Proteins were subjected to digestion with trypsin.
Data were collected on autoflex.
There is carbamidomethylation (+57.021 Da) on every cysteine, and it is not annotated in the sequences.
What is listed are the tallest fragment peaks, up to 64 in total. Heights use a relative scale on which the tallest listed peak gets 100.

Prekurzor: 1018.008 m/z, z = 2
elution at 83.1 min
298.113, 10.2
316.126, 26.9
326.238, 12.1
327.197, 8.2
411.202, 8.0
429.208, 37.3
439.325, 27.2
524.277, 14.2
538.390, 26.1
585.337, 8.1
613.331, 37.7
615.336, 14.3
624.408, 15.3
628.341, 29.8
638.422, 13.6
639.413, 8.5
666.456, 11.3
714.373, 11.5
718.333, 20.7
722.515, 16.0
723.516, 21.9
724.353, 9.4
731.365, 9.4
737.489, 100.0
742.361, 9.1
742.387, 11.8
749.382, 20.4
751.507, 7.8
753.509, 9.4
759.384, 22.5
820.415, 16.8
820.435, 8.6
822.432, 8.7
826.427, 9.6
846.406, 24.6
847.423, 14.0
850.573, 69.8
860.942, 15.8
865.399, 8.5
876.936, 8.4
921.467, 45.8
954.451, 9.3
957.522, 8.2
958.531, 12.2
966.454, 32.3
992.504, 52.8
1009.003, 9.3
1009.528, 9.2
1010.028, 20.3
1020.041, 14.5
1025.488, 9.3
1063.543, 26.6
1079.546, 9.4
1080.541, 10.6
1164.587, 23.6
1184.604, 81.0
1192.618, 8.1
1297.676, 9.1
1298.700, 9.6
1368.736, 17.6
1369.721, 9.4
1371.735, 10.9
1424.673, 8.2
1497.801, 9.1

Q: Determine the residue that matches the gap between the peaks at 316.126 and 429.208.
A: The gap equals 113.082 and corresponds to leucine or isoleucine (L/I), which has a residue mass of 113.084.

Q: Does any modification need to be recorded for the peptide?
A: None to report.

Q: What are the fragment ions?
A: 749.382: y7; 820.415: y8 +A; 921.467: y9 +T; 992.504: y10 +A; 1063.543: y11 +A; 1164.587: y12 +T; 316.126: b2 +EW; 429.208: b3 +L; 613.331: b5 +LA; 731.365: y7-18; 298.113: b2-18; 411.202: b3-18; 524.277: b4-18; 724.353: b6-18; 954.451: b8-18; 1025.488: b9-18; 585.337: a5; 1009.003: p-18^2

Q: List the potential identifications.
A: EWLLAEETAATASAIEAMK
How sure: 99%
Also possible: n/a

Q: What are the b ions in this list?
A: b2, b3 and b5.

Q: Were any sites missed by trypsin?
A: There are none.

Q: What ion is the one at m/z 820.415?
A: Peak at m/z 820.415, assigned y8: the last 8 residues (ASAIEAMK), charge 1+.